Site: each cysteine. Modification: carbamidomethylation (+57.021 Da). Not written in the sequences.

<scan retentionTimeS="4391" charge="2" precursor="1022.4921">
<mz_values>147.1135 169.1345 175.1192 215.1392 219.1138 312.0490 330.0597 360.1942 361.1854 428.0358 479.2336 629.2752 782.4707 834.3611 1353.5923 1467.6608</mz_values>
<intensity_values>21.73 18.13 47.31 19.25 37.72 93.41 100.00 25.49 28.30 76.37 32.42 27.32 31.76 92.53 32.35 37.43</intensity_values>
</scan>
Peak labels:
175.1192,y1 +R
361.1854,y3 +AD
834.3611,y8
1353.5923,y13
219.1138,b2 +AF
479.2336,b4 +IM[Oxidation]
360.1942,internal IM[Oxidation]V
Match: AFIM[Oxidation]VLDSFGIGATEDADR
Estimated probability: 90%
Modifications: oxidation on M4; Theoretical neutral mass: 2042.9619 Da; Mass error: +3.8 ppm; Intensity explained: 41%; Cleavages seen: 6 of 18; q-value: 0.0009

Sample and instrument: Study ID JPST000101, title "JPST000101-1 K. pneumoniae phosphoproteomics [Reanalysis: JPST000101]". Sample organism: Klebsiella pneumoniae. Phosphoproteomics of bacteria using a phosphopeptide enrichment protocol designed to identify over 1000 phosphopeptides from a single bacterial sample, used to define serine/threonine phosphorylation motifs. The protease here was trypsin. Data were collected on TripleTOF 5600.